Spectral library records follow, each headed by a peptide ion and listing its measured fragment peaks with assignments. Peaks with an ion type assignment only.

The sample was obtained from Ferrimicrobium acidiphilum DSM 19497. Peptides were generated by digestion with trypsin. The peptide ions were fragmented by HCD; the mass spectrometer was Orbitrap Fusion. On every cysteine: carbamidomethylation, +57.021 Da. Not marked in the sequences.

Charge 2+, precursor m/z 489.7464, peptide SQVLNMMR
-----
• 175.12,5 "y1"
• 185.16,1 "internal-VL-CO"
• 188.10,3 "a2"
• 198.09,2 "b2-H2O"
• 199.07,6 "b2-NH3"
• 213.16,1 "internal-VL"
• 216.10,64 "b2"
• 228.13,1 "internal-QV"
• 289.13,1 "y2-NH3"
• 298.14,3 "b3-NH3"
• 306.16,4 "y2"
• 315.17,15 "b3"
• 327.20,1 "internal-VLN"
• 420.17,1 "y3-NH3"
• 481.24,2 "precursor-NH3++"
• 534.22,2 "y4-NH3"
• 551.24,28 "y4"
• 647.30,2 "y5-NH3"
• 664.33,69 "y5"
• 746.37,2 "y6-NH3"
• 763.40,100 "y6"
• 874.43,10 "y7-NH3"
-----
Posterior probability: 0.99

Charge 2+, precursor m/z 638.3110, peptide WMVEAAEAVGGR
-----
• 159.09,17 "Imm-W"
• 201.12,5 "internal-VE-CO"
• 229.12,4 "internal-VE"
• 289.16,7 "y3"
• 290.13,34 "a2"
• 300.15,2 "internal-VEA"
• 318.13,25 "b2"
• 360.16,2 "internal-MVE"
• 388.23,4 "y4"
• 417.19,6 "b3"
• 459.27,12 "y5"
• 546.24,3 "b4"
• 571.28,3 "y6-NH3"
• 588.31,13 "y6"
• 617.27,2 "b5"
• 629.80,6 "precursor-NH3++"
• 659.35,25 "y7"
• 730.38,37 "y8"
• 841.41,5 "y9-H2O"
• 859.43,65 "y9"
• 958.49,100 "y10"
• 1089.53,24 "y11"
-----
Posterior probability: 0.99

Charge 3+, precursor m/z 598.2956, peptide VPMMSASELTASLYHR
-----
• 169.13,19 "a2"
• 175.12,15 "y1"
• 197.13,18 "b2"
• 201.11,19 "internal-PM-CO"
• 229.10,15 "internal-PM"
• 312.18,15 "y2"
• 338.18,14 "y5++"
• 360.14,12 "internal-PMM"
• 373.70,11 "y6++"
• 424.23,16 "y7++"
• 475.24,48 "y3"
• 480.77,8 "y8++"
• 565.28,81 "y15+++"
• 588.33,26 "y4"
• 588.81,11 "y10++"
• 589.32,15 "y10++ isotope"
• 592.63,8 "precursor-NH3+++"
• 667.84,23 "y12++"
• 668.34,26 "y12++ isotope"
• 675.36,92 "y5"
• 686.31,9 "b7-H2O"
• 724.36,9 "y13-H2O++"
• 729.37,12 "y6-NH3"
• 733.37,45 "y13++"
• 733.87,47 "y13++ isotope"
• 746.40,81 "y6"
• 798.89,38 "y14++"
• 799.39,49 "y14++ isotope"
• 815.35,12 "b8-H2O"
• 833.36,44 "b8"
• 847.44,100 "y7"
• 946.45,16 "b9"
• 960.54,23 "y8"
• 1029.48,10 "b10-H2O"
• 1030.49,11 "b10-H2O isotope"
• 1089.56,10 "y9"
• 1176.61,16 "y10"
• 1187.55,7 "b12-H2O"
• 1334.67,7 "y12"
-----
Posterior probability: 0.99

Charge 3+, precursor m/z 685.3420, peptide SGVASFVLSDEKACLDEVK
-----
• 171.11,2 "internal-VA"
• 216.13,1 "a3"
• 235.11,1 "internal-SF"
• 244.13,20 "b3"
• 246.18,5 "y2"
• 287.17,1 "a4"
• 288.13,2 "internal-ASF-H2O"
• 306.15,1 "internal-ASF"
• 315.17,5 "b4"
• 334.18,3 "internal-SFV"
• 375.22,2 "y3"
• 384.19,2 "b5-H2O"
• 402.20,3 "b5"
• 405.21,3 "internal-VASF"
• 490.25,1 "y4"
• 531.26,3 "b6-H2O"
• 537.27,1 "y9-H2O++"
• 546.28,2 "y9++"
• 549.27,1 "b6"
• 603.33,2 "y5"
• 603.78,2 "y10++"
• 647.30,11 "y11++"
• 679.34,5 "precursor-H2O+++"
• 703.85,24 "y12++"
• 753.38,24 "y13++"
• 763.37,4 "y6"
• 826.92,31 "y14++"
• 834.40,8 "y7"
• 861.43,3 "y15-H2O++"
• 870.43,64 "y15++"
• 896.95,7 "y16-H2O++"
• 905.95,100 "y16++"
• 946.48,2 "y17-H2O++"
• 955.48,8 "y17++"
• 962.50,3 "y8"
• 983.99,5 "y18++"
• 1091.54,4 "y9"
• 1206.57,5 "y10"
• 1275.59,2 "y11-H2O"
• 1293.60,14 "y11"
• 1406.68,9 "y12"
• 1505.75,2 "y13"
-----
Posterior probability: 0.99

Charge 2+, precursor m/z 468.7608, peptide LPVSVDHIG
-----
• 110.07,15 "Imm-H"
• 169.13,63 "internal-PV-CO"
• 183.15,32 "a2"
• 187.11,2 "internal-VS"
• 189.12,14 "y2"
• 197.13,32 "internal-PV"
• 211.14,33 "b2"
• 223.16,3 "internal-HI-CO"
• 225.10,2 "internal-DH-CO"
• 251.15,5 "internal-HI"
• 253.09,8 "internal-DH"
• 266.15,1 "internal-PVS-H2O"
• 284.16,6 "internal-PVS"
• 310.21,5 "b3"
• 326.18,20 "y3"
• 352.16,5 "internal-VDH"
• 366.18,6 "internal-DHI"
• 374.70,24 "b7++"
• 397.24,2 "b4"
• 403.21,11 "y8-H2O++"
• 412.22,100 "y8++"
• 439.19,27 "internal-SVDH"
• 441.21,13 "y4"
• 465.25,4 "internal-VDHI"
• 498.26,12 "internal-PVSVD"
• 540.28,10 "y5"
• 609.30,7 "y6-H2O"
• 611.34,10 "b6"
• 627.31,97 "y6"
• 635.31,39 "internal-PVSVDH"
• 708.37,4 "y7-H2O"
• 720.40,9 "a7"
• 726.38,56 "y7"
• 730.39,3 "b7-H2O"
• 748.40,25 "b7"
• 805.42,3 "y8-H2O"
• 823.43,30 "y8"
-----
Posterior probability: 0.99